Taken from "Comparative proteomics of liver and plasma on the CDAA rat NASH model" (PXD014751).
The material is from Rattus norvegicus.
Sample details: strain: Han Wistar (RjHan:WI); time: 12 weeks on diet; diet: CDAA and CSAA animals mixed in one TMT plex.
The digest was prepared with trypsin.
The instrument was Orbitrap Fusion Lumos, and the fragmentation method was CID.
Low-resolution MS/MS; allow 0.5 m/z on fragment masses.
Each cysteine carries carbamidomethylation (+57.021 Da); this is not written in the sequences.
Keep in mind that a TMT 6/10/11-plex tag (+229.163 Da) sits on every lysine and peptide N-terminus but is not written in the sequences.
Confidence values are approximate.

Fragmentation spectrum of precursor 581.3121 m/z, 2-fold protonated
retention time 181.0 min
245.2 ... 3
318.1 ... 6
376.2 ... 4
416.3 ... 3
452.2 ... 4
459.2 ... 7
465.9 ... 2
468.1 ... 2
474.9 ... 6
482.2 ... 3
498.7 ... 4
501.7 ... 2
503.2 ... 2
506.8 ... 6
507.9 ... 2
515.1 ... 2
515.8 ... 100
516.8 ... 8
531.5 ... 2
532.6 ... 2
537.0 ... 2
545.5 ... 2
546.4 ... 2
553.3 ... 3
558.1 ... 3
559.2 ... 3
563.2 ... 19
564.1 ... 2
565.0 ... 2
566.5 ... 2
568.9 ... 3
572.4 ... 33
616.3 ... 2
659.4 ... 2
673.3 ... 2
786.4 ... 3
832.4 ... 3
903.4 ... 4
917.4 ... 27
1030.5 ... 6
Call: EGSLGDELL
Est. probability: 0.99
Explained intensity: 27%; Cleavages seen: 6 of 8; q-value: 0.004; Residues whose order the peaks leave open: E1-G2, D6-E7
Peak identities:
245.2 ... 3 (y2)
318.1 ... 6 (n/a)
376.2 ... 4 (n/a)
416.3 ... 3 (b2)
452.2 ... 4 (n/a)
459.2 ... 7 (n/a)
465.9 ... 2 (n/a)
468.1 ... 2 (n/a)
474.9 ... 6 (n/a)
482.2 ... 3 (n/a)
498.7 ... 4 (n/a)
501.7 ... 2 (n/a)
503.2 ... 2 (b3)
506.8 ... 6 (n/a)
507.9 ... 2 (n/a)
515.1 ... 2 (n/a)
515.8 ... 100 (n/a)
516.8 ... 8 (n/a)
531.5 ... 2 (n/a)
532.6 ... 2 (n/a)
537.0 ... 2 (n/a)
545.5 ... 2 (n/a)
546.4 ... 2 (n/a)
553.3 ... 3 (n/a)
558.1 ... 3 (n/a)
559.2 ... 3 (n/a)
563.2 ... 19 (n/a)
564.1 ... 2 (n/a)
565.0 ... 2 (n/a)
566.5 ... 2 (n/a)
568.9 ... 3 (n/a)
572.4 ... 33 (prec-H2O^2)
616.3 ... 2 (b4)
659.4 ... 2 (y6)
673.3 ... 2 (b5)
786.4 ... 3 (n/a)
832.4 ... 3 (n/a)
903.4 ... 4 (n/a)
917.4 ... 27 (b7)
1030.5 ... 6 (b8)